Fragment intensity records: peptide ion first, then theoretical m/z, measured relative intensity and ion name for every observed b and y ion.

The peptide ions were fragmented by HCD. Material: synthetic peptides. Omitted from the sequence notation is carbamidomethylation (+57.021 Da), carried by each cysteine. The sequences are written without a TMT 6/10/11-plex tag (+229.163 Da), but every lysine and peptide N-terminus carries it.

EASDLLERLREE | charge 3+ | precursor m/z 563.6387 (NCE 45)
148.060 <50> = y1
351.698 <80> = y5^2+
359.213 <160> = b1
430.250 <130> = b2
433.204 <40> = y3
472.762 <10> = y7^2+
517.282 <140> = b3
529.304 <240> = y8^2+
546.288 <90> = y4
572.314 <20> = b8^2+
628.856 <20> = b9^2+
630.333 <10> = y10^2+
632.309 <999> = b4
665.852 <60> = y11^2+
745.393 <170> = b5
858.477 <20> = b6

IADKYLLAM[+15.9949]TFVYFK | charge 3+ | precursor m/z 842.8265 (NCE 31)
343.254 <155> = b1
376.276 <355> = y1
414.291 <67> = b2
443.792 <67> = b4^2+
523.344 <533> = y2
525.323 <222> = b5^2+
529.318 <333> = b3
581.865 <644> = b6^2+
638.407 <821> = b7^2+
673.926 <821> = b8^2+
686.407 <999> = y3
747.444 <422> = b9^2+
785.476 <577> = y4
797.968 <444> = b10^2+
871.502 <400> = b11^2+
921.036 <511> = b12^2+
932.544 <444> = y5
999.581 <178> = y12^2+
1002.568 <178> = b13^2+
1033.592 <333> = y6
1049.640 <44> = b5
1057.094 <22> = y13^2+
1076.102 <44> = b14^2+
1092.613 <89> = y14^2+
1162.724 <67> = b6
1180.627 <89> = y7
1251.665 <133> = y8
1275.808 <89> = b7
1346.845 <89> = b8
1364.749 <67> = y9

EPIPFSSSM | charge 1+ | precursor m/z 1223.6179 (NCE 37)
150.058 <20> = y1
237.090 <70> = y2
324.122 <20> = y3
359.213 <849> = b1
411.154 <20> = y4
456.266 <999> = b2
558.223 <20> = y5
569.350 <589> = b3
655.276 <220> = y6
666.402 <30> = b4
768.360 <20> = y7
813.471 <60> = b5
865.412 <10> = y8
900.503 <30> = b6
987.535 <20> = b7

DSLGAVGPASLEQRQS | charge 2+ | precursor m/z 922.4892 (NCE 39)
234.108 <60> = y2
345.197 <749> = b1
390.210 <80> = y3
432.229 <659> = b2
518.268 <509> = y4
545.313 <320> = b3
602.335 <709> = b4
647.311 <60> = y5
673.372 <999> = b5
760.395 <60> = y6
772.440 <509> = b6
805.939 <100> = b14^2+
829.462 <390> = b7
847.427 <70> = y7
869.968 <50> = b15^2+
918.464 <20> = y8
926.514 <30> = b8
997.552 <70> = b9
1015.517 <160> = y9
1072.538 <350> = y10
1084.584 <80> = b10
1171.607 <140> = y11
1197.668 <40> = b11
1242.644 <80> = y12
1299.665 <180> = y13
1326.710 <40> = b12
1412.749 <90> = y14
1499.781 <210> = y15

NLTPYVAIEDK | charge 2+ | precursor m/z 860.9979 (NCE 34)
344.213 <500> = b1
376.276 <999> = y1
457.297 <555> = b2
491.303 <222> = y2
558.345 <943> = b3
620.345 <222> = y3
733.429 <166> = y4
804.466 <278> = y5
818.461 <166> = b5
903.535 <111> = y6
917.529 <166> = b6
988.567 <166> = b7
1101.651 <55> = b8
1163.651 <611> = y8
1230.693 <55> = b9
1264.699 <166> = y9
1345.720 <166> = b10

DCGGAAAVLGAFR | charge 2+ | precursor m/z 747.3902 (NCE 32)
175.119 <689> = y1
322.187 <90> = y2
345.197 <779> = b1
393.224 <50> = y3
450.246 <200> = y4
505.228 <240> = b2
562.249 <130> = b3
563.330 <160> = y5
619.271 <150> = b4
662.398 <80> = y6
690.308 <310> = b5
733.436 <160> = y7
761.345 <460> = b6
804.473 <220> = y8
832.382 <979> = b7
875.510 <100> = y9
931.451 <929> = b8
989.553 <400> = y11
1044.535 <410> = b9
1101.556 <280> = b10
1149.583 <999> = y12
1172.593 <360> = b11
1319.661 <290> = b12

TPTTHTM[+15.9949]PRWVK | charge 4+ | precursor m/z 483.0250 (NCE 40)
331.218 <999> = b1
376.276 <460> = y1
384.216 <40> = b5^2+
409.266 <10> = y4^2+
433.911 <20> = y8^3+
434.740 <60> = b6^2+
457.792 <290> = y5^2+
475.344 <220> = y2
508.258 <20> = b7^2+
529.318 <350> = b3
531.310 <60> = y6^2+
581.834 <130> = y7^2+
630.366 <420> = b4
650.363 <50> = y8^2+
661.423 <220> = y3
700.887 <20> = y9^2+
751.411 <20> = y10^2+
767.425 <20> = b5
868.473 <10> = b6
914.577 <10> = y5

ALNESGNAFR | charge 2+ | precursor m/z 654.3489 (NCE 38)
175.119 <999> = y1
301.207 <899> = b1
322.187 <140> = y2
393.224 <110> = y3
414.291 <390> = b2
507.267 <30> = y4
528.334 <320> = b3
564.289 <100> = y5
651.321 <509> = y6
657.377 <460> = b4
744.409 <170> = b5
780.363 <110> = y7
801.430 <240> = b6
894.406 <250> = y8
915.473 <370> = b7
986.510 <240> = b8
1007.490 <270> = y9